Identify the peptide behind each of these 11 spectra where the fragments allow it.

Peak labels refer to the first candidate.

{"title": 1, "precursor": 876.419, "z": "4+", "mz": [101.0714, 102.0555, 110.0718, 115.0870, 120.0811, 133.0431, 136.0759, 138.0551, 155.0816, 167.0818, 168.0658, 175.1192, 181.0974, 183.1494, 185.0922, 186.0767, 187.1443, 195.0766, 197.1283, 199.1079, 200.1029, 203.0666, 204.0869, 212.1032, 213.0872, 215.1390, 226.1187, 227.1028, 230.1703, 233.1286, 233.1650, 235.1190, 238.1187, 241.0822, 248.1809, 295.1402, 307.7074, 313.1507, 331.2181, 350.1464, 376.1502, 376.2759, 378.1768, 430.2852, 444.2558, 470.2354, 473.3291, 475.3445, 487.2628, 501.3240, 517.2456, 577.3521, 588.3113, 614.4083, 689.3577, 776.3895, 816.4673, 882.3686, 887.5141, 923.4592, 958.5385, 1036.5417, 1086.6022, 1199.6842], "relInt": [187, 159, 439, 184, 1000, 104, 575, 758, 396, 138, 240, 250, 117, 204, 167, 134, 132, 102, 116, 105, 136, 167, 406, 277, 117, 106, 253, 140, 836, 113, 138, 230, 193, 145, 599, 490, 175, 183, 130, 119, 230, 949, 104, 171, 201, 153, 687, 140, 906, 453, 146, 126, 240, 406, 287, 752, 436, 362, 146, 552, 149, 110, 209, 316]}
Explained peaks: none made
Peptide: unknown
Neutral mass: 3501.647 Da

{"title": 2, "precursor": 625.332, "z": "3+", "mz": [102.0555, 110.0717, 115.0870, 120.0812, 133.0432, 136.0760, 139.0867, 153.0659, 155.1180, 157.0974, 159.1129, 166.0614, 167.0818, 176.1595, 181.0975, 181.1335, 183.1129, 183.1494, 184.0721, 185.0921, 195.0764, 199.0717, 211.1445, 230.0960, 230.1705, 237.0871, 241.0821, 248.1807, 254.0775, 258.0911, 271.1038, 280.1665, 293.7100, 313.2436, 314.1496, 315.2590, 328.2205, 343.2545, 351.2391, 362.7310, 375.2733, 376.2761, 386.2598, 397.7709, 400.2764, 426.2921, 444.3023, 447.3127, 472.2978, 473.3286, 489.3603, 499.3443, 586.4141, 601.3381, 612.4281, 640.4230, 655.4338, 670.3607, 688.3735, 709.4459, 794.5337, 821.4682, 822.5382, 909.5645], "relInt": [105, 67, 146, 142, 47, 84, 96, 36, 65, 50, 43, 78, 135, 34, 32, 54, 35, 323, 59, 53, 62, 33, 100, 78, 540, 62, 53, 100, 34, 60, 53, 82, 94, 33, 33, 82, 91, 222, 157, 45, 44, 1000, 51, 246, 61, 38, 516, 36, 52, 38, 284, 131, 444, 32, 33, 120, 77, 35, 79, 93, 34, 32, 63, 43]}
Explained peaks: 376.28 = y1, 489.36 = y2, 586.41 = y3, 293.71 = y3++, 343.25 = b1, 444.30 = b2, 640.42 = b4, 655.43 = y4-H3PO4, 328.22 = y4-H3PO4++, 426.29 = b2-H2O, 709.45 = b5-H3PO4, 909.56 = b7-H3PO4, 315.26 = a1, 612.43 = a4, 183.15 = internal PI-CO, 211.14 = internal PI, 230.17 = tag ion
Peptide: [TMT6plex]-LTPVS[Phospho]LSNS[Phospho]PIK[TMT6plex] 70% or [TMT6plex]-LTPVSLS[Phospho]NS[Phospho]PIK[TMT6plex] 25%
The site of the modification is ambiguous.
Neutral mass: 1872.974 Da

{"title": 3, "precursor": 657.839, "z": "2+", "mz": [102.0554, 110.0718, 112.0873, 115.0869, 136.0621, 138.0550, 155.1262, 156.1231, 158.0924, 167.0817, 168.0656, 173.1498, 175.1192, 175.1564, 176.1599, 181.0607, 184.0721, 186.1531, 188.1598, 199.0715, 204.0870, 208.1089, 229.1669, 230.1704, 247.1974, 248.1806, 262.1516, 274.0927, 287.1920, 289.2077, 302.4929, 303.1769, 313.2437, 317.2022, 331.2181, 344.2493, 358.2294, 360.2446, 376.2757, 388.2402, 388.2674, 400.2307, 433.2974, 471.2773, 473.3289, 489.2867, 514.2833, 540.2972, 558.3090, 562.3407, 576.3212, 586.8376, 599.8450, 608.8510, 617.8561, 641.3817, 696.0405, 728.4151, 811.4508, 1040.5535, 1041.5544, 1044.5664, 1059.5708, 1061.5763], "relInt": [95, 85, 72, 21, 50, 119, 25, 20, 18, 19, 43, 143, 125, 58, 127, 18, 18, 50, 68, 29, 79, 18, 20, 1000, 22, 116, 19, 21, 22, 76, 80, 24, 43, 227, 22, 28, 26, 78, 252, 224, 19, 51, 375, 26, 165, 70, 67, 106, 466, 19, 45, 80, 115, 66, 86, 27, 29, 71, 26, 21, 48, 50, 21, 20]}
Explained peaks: 376.28 = y1, 433.30 = y2, 562.34 = y3, 317.20 = b1, 388.24 = b2, 489.29 = b3, 641.38 = y4-H2O, 728.42 = y5-H3PO4, 471.28 = b3-H2O, 558.31 = b4-H3PO4, 289.21 = a1, 360.24 = a2, 608.85 = precursor-H3PO4++, 102.06 = imm E, 230.17 = tag ion
Peptide: [TMT6plex]-SATS[Phospho]PEGK[TMT6plex] 99%
Modifications: a TMT 6/10/11-plex tag on the N-terminus, phosphorylation on S4 and a TMT 6/10/11-plex tag on K8 | Calculated monoisotopic mass: 1313.6634 Da | Bonds covered: 6 of 7 | Neutral mass: 1313.663 Da

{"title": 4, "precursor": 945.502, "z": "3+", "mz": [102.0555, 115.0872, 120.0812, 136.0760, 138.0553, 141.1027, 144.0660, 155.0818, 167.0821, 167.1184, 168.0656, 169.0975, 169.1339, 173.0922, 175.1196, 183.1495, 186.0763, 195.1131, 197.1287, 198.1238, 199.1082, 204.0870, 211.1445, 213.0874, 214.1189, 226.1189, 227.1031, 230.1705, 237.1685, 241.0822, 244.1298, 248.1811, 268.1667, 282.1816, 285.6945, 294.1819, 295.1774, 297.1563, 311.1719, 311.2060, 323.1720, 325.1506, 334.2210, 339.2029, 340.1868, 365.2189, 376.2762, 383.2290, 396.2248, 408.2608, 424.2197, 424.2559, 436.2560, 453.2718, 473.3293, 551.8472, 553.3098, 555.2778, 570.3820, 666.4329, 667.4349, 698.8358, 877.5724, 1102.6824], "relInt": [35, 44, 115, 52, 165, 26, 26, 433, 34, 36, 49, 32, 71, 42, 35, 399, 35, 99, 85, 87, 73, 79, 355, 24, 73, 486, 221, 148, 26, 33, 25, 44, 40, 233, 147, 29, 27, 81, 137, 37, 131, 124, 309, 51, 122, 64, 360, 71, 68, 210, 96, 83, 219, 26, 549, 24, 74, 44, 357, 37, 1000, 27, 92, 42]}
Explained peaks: none made
Peptide: no reliable match
Neutral mass: 2833.484 Da

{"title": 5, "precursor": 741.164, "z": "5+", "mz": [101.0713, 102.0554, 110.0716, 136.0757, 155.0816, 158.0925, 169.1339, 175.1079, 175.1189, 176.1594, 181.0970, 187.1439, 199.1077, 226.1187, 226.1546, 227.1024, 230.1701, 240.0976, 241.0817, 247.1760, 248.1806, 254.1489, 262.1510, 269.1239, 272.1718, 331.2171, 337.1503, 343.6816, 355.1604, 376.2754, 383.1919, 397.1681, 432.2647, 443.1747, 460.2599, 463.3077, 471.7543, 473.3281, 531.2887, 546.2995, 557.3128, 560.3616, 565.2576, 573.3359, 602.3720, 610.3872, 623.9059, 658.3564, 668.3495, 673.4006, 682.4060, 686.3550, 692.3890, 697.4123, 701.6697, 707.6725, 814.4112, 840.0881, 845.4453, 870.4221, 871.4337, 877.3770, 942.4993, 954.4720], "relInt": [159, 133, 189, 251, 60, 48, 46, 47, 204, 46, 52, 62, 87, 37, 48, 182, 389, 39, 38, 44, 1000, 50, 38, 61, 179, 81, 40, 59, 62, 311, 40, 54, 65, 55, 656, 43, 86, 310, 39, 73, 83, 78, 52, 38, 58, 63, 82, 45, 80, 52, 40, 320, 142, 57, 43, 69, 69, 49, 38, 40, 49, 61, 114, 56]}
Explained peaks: none made
Peptide: unassigned
Neutral mass: 3700.784 Da

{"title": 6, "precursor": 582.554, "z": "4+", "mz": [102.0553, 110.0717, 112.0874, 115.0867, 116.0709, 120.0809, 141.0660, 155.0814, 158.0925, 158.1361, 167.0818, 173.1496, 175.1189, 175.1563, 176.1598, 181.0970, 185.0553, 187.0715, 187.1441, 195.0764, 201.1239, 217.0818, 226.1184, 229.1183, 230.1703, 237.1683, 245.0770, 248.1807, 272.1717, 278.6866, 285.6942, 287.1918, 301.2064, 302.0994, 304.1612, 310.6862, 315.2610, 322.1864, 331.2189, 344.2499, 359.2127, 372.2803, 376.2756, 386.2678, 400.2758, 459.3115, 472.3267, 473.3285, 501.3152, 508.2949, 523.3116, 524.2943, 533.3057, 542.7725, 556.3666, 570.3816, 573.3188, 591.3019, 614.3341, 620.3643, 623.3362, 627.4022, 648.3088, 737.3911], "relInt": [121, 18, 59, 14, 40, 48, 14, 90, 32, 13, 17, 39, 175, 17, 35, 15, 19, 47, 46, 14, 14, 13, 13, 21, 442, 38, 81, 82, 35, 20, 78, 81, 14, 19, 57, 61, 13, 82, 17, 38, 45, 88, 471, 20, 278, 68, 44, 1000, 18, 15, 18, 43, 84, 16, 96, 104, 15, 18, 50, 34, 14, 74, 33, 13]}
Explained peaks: 376.28 = y1, 473.33 = y2, 237.17 = y2++, 570.38 = y3, 285.69 = y3++, 627.40 = y4, 359.21 = b1, 508.29 = b5-H3PO4++, 737.39 = b9-H3PO4++, 331.22 = a1, 302.10 = internal DEG, 102.06 = imm E, 230.17 = tag ion
Peptide: [TMT6plex]-ETK[TMT6plex]S[Phospho]EETLDEGPPK[TMT6plex] 60% or [TMT6plex]-ET[Phospho]K[TMT6plex]SEETLDEGPPK[TMT6plex] 30% or [TMT6plex]-ETK[TMT6plex]SEET[Phospho]LDEGPPK[TMT6plex] 10%
The site of the modification is ambiguous.
Neutral mass: 2326.187 Da

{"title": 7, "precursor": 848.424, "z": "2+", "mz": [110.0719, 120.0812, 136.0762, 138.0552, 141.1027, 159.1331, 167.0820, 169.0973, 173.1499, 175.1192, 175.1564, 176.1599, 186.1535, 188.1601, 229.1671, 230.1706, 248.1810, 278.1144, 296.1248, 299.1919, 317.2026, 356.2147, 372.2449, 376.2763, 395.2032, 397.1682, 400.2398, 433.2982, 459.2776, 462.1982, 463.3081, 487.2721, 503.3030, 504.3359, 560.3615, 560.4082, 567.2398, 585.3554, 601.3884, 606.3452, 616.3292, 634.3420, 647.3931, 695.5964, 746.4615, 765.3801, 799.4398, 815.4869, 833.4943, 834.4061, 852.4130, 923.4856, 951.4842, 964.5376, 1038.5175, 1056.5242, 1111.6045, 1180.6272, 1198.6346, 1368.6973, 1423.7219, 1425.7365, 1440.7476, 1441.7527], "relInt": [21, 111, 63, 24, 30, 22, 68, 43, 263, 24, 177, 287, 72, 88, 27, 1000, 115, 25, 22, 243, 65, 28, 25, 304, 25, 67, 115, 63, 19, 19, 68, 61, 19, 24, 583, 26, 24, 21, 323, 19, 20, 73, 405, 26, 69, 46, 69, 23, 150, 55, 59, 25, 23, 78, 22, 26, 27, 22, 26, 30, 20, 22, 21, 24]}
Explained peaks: 376.28 = y1, 463.31 = y2, 560.36 = y3, 647.39 = y4, 746.46 = y5, 833.49 = y6, 964.54 = y7, 1111.60 = y8, 1198.63 = y9, 397.17 = b1, 815.49 = y6-H2O, 1180.63 = y9-H2O, 400.24 = b2-H3PO4, 487.27 = b3-H3PO4, 567.24 = b3-H2O, 634.34 = b4-H3PO4, 765.38 = b5-H3PO4, 852.41 = b6-H3PO4, 951.48 = b7-H3PO4, 1038.52 = b8-H3PO4, 799.44 = precursor-H3PO4++, 120.08 = imm F, 230.17 = tag ion
Peptide: [TMT6plex]-S[Phospho]TSFMSVSPSK[TMT6plex] 85% or [TMT6plex]-ST[Phospho]SFMSVSPSK[TMT6plex] 10%
The site of the modification is ambiguous.
Modifications: a TMT 6/10/11-plex tag on the N-terminus, phosphorylation on S1 and a TMT 6/10/11-plex tag on K11 | Calculated monoisotopic mass: 1694.8356 Da | Bonds covered: 10 of 10 | Neutral mass: 1694.833 Da

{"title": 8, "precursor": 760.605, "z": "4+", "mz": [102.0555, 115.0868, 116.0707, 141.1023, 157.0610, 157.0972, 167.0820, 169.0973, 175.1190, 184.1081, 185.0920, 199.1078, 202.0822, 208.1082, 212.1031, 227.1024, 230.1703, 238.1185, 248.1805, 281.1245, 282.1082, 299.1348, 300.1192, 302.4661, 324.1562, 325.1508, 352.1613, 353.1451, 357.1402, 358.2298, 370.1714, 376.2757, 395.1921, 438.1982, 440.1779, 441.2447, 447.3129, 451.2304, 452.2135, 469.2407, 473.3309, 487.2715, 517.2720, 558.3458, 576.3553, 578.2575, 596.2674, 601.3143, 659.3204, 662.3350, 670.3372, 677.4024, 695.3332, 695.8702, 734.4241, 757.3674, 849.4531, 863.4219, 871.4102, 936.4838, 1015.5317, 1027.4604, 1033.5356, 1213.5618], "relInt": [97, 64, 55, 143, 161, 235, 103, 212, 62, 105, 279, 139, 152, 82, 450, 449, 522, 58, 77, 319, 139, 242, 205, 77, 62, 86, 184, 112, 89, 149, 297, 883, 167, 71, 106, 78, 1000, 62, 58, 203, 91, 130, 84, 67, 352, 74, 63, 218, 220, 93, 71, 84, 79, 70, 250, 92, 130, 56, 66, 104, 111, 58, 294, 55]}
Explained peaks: none made
Peptide: not identified
Neutral mass: 3038.391 Da

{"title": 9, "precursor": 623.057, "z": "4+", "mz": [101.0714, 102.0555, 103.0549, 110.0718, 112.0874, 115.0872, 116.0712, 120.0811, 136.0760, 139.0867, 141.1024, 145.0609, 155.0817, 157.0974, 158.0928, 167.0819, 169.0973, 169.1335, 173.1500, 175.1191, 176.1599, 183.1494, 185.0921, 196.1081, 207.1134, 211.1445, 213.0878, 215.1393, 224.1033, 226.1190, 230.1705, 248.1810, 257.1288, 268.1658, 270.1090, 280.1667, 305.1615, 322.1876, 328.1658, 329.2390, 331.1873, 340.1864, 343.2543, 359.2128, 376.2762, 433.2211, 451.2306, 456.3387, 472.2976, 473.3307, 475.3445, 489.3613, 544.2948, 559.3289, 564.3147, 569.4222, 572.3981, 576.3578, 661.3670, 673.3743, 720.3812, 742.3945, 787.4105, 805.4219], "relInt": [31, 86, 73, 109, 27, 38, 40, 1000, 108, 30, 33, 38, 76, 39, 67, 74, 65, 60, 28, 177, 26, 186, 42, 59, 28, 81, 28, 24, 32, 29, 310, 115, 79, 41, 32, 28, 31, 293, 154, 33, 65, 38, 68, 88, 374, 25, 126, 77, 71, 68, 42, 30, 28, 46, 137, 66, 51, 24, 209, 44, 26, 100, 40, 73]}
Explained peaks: none made
Peptide: no confident match
Neutral mass: 2488.199 Da

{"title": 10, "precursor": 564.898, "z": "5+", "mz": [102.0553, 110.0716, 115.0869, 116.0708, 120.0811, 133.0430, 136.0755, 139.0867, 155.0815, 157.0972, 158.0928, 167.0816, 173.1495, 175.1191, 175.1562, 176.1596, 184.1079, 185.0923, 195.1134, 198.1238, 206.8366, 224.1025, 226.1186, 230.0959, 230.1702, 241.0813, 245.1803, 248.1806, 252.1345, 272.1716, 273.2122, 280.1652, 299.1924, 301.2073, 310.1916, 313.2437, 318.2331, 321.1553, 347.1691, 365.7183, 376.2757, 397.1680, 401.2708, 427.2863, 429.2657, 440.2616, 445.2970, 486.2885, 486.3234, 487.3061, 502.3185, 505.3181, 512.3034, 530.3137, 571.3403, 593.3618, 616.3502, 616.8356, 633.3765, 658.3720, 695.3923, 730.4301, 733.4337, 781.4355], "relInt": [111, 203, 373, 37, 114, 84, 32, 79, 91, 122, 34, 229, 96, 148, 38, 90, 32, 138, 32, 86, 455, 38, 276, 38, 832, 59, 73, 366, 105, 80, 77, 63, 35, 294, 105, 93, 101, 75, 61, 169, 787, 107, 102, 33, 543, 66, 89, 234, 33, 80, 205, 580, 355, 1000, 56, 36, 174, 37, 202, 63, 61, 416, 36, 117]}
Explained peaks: none made
Peptide: no reliable match
Neutral mass: 2819.454 Da

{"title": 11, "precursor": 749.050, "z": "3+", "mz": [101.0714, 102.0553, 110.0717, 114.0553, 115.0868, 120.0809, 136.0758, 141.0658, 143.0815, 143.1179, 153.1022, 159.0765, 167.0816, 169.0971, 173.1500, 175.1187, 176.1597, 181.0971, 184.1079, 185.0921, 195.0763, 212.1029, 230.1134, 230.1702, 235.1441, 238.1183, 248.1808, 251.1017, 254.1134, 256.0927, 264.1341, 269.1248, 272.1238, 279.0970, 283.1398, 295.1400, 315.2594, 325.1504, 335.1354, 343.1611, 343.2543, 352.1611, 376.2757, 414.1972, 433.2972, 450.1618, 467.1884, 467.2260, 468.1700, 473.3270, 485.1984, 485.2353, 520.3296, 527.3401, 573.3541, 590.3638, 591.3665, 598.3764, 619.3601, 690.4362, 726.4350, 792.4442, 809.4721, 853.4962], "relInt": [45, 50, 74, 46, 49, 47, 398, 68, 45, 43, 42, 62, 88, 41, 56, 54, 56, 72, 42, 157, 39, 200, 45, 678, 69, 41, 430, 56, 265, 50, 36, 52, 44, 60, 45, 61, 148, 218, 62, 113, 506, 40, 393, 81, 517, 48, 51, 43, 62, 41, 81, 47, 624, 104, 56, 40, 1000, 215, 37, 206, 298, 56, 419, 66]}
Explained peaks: none made
Peptide: no reliable match
Neutral mass: 2244.128 Da

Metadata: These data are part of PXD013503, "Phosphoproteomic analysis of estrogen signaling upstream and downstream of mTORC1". This one is from Homo sapiens. Spectra were acquired on Q Exactive.